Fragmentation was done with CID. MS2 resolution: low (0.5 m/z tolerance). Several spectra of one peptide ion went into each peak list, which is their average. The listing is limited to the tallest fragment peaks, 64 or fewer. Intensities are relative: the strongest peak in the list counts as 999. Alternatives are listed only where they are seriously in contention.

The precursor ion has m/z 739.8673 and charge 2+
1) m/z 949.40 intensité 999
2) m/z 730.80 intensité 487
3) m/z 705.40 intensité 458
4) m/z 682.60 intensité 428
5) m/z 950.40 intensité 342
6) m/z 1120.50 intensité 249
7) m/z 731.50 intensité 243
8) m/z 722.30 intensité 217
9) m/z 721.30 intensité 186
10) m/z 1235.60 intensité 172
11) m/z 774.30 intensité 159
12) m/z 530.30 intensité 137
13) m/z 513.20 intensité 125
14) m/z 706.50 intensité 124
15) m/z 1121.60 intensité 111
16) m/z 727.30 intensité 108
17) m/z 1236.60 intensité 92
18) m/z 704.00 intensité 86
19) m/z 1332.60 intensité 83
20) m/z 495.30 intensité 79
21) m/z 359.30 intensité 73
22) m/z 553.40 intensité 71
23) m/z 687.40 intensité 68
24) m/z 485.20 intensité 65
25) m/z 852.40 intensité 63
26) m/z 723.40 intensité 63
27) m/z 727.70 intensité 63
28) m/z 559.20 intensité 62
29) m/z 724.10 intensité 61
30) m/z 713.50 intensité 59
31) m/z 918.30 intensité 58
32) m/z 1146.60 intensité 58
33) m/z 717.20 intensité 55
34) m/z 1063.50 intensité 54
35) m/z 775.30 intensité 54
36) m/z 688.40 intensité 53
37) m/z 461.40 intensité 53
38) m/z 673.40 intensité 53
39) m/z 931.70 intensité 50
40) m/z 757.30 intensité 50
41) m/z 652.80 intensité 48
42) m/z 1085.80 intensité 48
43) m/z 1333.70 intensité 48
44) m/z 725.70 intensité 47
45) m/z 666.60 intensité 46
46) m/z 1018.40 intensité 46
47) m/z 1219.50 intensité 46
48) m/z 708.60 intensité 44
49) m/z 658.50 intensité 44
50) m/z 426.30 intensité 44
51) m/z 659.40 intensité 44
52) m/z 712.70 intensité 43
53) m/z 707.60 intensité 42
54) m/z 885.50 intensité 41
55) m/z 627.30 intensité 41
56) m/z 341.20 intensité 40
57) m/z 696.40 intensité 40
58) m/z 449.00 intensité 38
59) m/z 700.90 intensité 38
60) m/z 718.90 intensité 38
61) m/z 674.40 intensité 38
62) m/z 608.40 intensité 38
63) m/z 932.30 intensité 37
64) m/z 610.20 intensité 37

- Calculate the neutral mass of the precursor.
  Multiplying (m/z − 1.00728) by 2 gives a neutral mass of 1477.720 Da.

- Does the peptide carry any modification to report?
  No, nothing to report.

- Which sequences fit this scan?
  DKDGNPFPFSNLK
Assignment confidence: very strong

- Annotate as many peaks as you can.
  b3-H2O 341.20, y4 461.40, b5-NH3 513.20, b5 530.30, y5 608.40, b6-NH3 610.20, b6 627.30, y12(2+) 682.60, y6-H2O 687.40, y6 705.40, y6 isotope 706.50, prec-H2O(2+) 730.80, b7-NH3 757.30, b7 774.30, b7 isotope 775.30, y7 852.40, y8 949.40, y8 isotope 950.40, b9 1018.40, y9 1063.50, y10 1120.50, y10 isotope 1121.60, b11 1219.50, y11 1235.60, y11 isotope 1236.60, b12 1332.60, b12 isotope 1333.70

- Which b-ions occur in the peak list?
  b5, b6, b7, b9, b11 and b12.

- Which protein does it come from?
  Glutathione peroxidase-like peroxiredoxin gpx1 (gpx1, O59858), residues 11 to 23.

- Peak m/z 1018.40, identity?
  The identity of the m/z 1018.40 peak is b9: the first 9 residues (DKDGNPFPF), charge 1+.